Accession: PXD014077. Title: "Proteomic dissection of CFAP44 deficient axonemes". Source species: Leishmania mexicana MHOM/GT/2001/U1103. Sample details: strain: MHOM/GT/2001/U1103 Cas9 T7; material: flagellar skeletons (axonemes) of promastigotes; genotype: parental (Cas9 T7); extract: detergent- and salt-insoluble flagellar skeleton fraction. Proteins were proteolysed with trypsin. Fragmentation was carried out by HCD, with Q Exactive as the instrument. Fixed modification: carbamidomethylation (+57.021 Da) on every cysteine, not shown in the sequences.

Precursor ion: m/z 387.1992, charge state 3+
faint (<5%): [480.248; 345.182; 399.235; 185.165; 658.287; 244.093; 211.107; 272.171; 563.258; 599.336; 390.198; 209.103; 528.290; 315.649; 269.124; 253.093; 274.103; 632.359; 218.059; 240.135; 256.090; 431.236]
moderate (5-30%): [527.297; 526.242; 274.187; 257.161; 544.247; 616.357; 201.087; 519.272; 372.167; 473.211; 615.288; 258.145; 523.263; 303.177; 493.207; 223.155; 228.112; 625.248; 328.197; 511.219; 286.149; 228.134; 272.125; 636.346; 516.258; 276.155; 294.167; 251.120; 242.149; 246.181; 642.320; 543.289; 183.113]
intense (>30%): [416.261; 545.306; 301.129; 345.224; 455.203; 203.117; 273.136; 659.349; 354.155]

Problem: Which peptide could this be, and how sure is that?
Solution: HYATAAEAAVR
How sure: firm
Close rivals: none found

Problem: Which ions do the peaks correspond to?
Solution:
y4	416.26
y5	545.31
b2	301.13
y3	345.22
b4-H2O	455.20
a2	273.14
b3-H2O	354.16
y5-H2O	527.30
b5-H2O	526.24
y2	274.19
y2-NH3	257.16
b5	544.25
internal-AE	201.09
b3	372.17
b4	473.21
b6	615.29
y3-NH3	328.20
internal-AAE	272.13
a5	516.26
internal-AAV	242.15
y4-NH3	399.24

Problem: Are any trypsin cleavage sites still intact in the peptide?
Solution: None present.

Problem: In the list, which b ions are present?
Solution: b2, b3, b4, b5 and b6.

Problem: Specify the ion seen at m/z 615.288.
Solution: The peak at m/z 615.288 is assigned to b6, which represents the first 6 residues (HYATAA), charge 1+.

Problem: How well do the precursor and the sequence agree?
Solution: The m/z calculates to 387.2000, so the error is -2.1 ppm.